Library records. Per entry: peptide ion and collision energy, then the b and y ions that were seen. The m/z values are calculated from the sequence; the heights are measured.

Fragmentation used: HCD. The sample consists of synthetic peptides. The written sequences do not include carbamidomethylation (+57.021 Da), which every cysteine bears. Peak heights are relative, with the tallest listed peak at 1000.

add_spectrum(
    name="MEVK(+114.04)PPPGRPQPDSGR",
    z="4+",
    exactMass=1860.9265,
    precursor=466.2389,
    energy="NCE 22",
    mass=np.array([175.1190, 261.0904, 301.6520, 319.1725, 350.1783, 360.1588, 388.5354, 398.7047, 420.8863, 447.2311, 485.2467, 501.5989, 533.7731, 534.6218, 577.6359, 582.2994, 602.2966, 630.8258, 666.3481, 699.3494]),
    intensity=np.array([60, 140, 130, 40, 200, 60, 80, 170, 280, 40, 60, 60, 1000, 80, 20, 530, 110, 460, 10, 60]),
    ann=["y1", "b2", "b4²⁺", "y3", "b5²⁺", "b3", "y11³⁺", "b6²⁺", "y12³⁺", "b7²⁺", "y9²⁺", "y13³⁺", "y10²⁺", "y14³⁺", "y15³⁺", "y11²⁺", "b4", "y12²⁺", "b11²⁺", "b5"]
)

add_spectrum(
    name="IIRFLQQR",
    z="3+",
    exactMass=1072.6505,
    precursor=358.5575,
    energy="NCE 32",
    mass=np.array([175.1190, 303.1775, 383.2765, 424.2485, 431.2361, 480.7905, 530.3449, 544.3202, 691.3886]),
    intensity=np.array([1000, 110, 60, 310, 140, 980, 110, 80, 360]),
    ann=["y1", "y2", "b3", "y6²⁺", "y3", "y7²⁺", "b4", "y4", "y5"]
)

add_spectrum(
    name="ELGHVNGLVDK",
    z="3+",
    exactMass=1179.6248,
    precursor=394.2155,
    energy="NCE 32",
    mass=np.array([147.1128, 181.1077, 237.6497, 262.1397, 266.1605, 361.2082, 437.2143, 441.2456, 469.7563, 474.2922, 531.3137, 645.3566, 707.3471, 744.4250]),
    intensity=np.array([590, 40, 20, 1000, 30, 650, 20, 70, 100, 60, 110, 120, 10, 120]),
    ann=["y1", "y3²⁺", "y4²⁺", "y2", "y5²⁺", "y3", "b4", "y8²⁺", "y9²⁺", "y4", "y5", "y6", "b7", "y7"]
)

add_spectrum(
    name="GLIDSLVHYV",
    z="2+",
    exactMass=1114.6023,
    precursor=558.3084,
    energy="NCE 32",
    mass=np.array([118.0863, 171.1128, 281.1496, 284.1969, 399.2238, 418.2085, 473.2556, 486.2558, 517.2769, 630.3610, 717.3930, 832.4199, 835.4672, 945.5040]),
    intensity=np.array([20, 370, 120, 90, 40, 1000, 40, 30, 260, 100, 460, 950, 20, 390]),
    ann=["y1", "b2", "y2", "b3", "b4", "y3", "y8²⁺", "b5", "y4", "y5", "y6", "y7", "b8", "y8"]
)

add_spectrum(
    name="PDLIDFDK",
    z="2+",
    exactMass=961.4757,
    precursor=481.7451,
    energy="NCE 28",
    mass=np.array([147.1128, 213.0870, 262.1397, 326.1711, 409.2082, 524.2351, 554.2820, 637.3192, 750.4033, 865.4302]),
    intensity=np.array([230, 610, 160, 360, 360, 370, 60, 430, 490, 1000]),
    ann=["y1", "b2", "y2", "b3", "y3", "y4", "b5", "y5", "y6", "y7"]
)

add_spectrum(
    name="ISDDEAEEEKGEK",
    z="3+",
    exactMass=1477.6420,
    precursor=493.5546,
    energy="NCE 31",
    mass=np.array([147.1128, 201.1234, 276.1554, 333.1768, 424.7034, 460.2220, 461.2718, 524.7433, 573.7435, 582.2568, 590.3144, 631.2570, 639.7703, 683.2863, 719.3570, 848.3996, 919.4367, 1048.4794, 1163.5062]),
    intensity=np.array([130, 120, 20, 120, 10, 60, 80, 100, 20, 220, 80, 40, 340, 1000, 130, 170, 210, 50, 40]),
    ann=["y1", "b2", "y2", "y3", "y7²⁺", "y8²⁺", "y4", "y9²⁺", "b10²⁺", "y10²⁺", "y5", "b6", "y11²⁺", "y12²⁺", "y6", "y7", "y8", "y9", "y10"]
)

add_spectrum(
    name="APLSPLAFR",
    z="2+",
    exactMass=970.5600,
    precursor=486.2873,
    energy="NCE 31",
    mass=np.array([169.0972, 175.1190, 282.1812, 302.1843, 322.1874, 345.7003, 369.2133, 393.2245, 450.7687, 506.3085, 603.3613, 690.3933, 803.4774, 900.5302]),
    intensity=np.array([650, 100, 210, 240, 40, 60, 220, 100, 360, 70, 1000, 920, 560, 60]),
    ann=["b2", "y1", "b3", "y5²⁺", "y2", "y6²⁺", "b4", "y3", "y8²⁺", "y4", "y5", "y6", "y7", "y8"]
)

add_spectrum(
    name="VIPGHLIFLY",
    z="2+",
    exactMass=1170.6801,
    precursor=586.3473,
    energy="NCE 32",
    mass=np.array([182.0812, 213.1598, 295.1652, 442.2336, 480.2711, 504.2929, 617.3770, 730.4610, 805.4607, 877.5294, 959.5349, 990.6135]),
    intensity=np.array([1000, 590, 410, 70, 160, 60, 130, 130, 70, 310, 800, 80]),
    ann=["y1", "b2", "y2", "y3", "y8²⁺", "b5", "b6", "b7", "y6", "b8", "y8", "b9"]
)

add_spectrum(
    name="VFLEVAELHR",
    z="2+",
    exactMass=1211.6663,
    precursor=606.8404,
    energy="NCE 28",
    mass=np.array([175.1190, 247.1441, 312.1779, 360.2282, 362.7086, 425.2619, 427.2299, 483.7720, 489.2708, 554.3045, 557.3062, 588.3392, 625.3416, 659.3763, 724.4100, 788.4189, 853.4526, 901.5029, 966.5367, 1038.5619, 1113.6051]),
    intensity=np.array([150, 1000, 140, 240, 70, 160, 70, 590, 290, 250, 380, 60, 870, 30, 720, 30, 840, 10, 840, 30, 60]),
    ann=["y1", "b2", "y2", "b3", "y6²⁺", "y3", "y7²⁺", "y8²⁺", "b4", "y4", "y9²⁺", "b5", "y5", "b6", "y6", "b7", "y7", "b8", "y8", "b9", "y9"]
)

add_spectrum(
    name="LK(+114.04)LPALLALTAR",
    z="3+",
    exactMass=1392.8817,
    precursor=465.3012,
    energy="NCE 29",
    mass=np.array([175.1190, 230.6475, 246.1561, 347.2037, 356.2292, 375.7473, 432.2893, 460.2878, 469.3133, 531.3250, 637.4032, 644.4090, 750.4872, 757.4930, 863.5713, 934.6084]),
    intensity=np.array([130, 30, 50, 340, 50, 70, 40, 630, 70, 1000, 500, 370, 790, 40, 90, 50]),
    ann=["y1", "y4²⁺", "y2", "y3", "b2", "b6²⁺", "b7²⁺", "y4", "b3", "y5", "b5", "y6", "b6", "y7", "b7", "b8"]
)

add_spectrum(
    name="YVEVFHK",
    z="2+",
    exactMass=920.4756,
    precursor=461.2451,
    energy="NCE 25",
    mass=np.array([147.1128, 263.1390, 284.1717, 330.1792, 379.7134, 392.1816, 431.2401, 491.2500, 530.3085, 659.3511, 758.4196, 775.3774]),
    intensity=np.array([30, 300, 70, 20, 60, 60, 90, 10, 130, 1000, 220, 20]),
    ann=["y1", "b2", "y2", "y5²⁺", "y6²⁺", "b3", "y3", "b4", "y4", "y5", "y6", "b6"]
)

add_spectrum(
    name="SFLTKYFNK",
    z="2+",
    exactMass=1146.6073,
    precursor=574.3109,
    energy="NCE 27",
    mass=np.array([147.1128, 235.1077, 261.1557, 348.1918, 408.2242, 444.2367, 449.2395, 501.2582, 571.2875, 577.3344, 740.3978, 887.4662, 1001.5091]),
    intensity=np.array([740, 90, 1000, 100, 750, 10, 120, 20, 840, 370, 550, 590, 750]),
    ann=["y1", "b2", "y2", "b3", "y3", "b7²⁺", "b4", "b8²⁺", "y4", "b5", "b6", "b7", "b8"]
)

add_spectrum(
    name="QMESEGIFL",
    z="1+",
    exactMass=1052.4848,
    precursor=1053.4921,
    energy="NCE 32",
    mass=np.array([260.1064, 279.1703, 389.1489, 476.1810, 662.2450, 775.3291]),
    intensity=np.array([911, 657, 1000, 269, 866, 418]),
    ann=["b2", "y2", "b3", "b4", "b6", "b7"]
)

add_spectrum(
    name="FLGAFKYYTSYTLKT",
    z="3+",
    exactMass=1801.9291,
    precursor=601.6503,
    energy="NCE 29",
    mass=np.array([120.0655, 248.1605, 261.1598, 318.1812, 361.2445, 389.2183, 462.2922, 625.3555, 634.3321, 707.8663, 712.3876, 771.8956, 813.4352, 827.4450, 828.4376, 976.4986, 1139.5619, 1267.6569]),
    intensity=np.array([270, 300, 440, 140, 80, 50, 140, 100, 120, 100, 150, 1000, 200, 60, 260, 160, 230, 70]),
    ann=["y1", "y2", "b2", "b3", "y3", "b4", "y4", "y5", "y10²⁺", "y11²⁺", "y6", "y13²⁺", "y7", "b7", "y14²⁺", "y8", "y9", "y10"]
)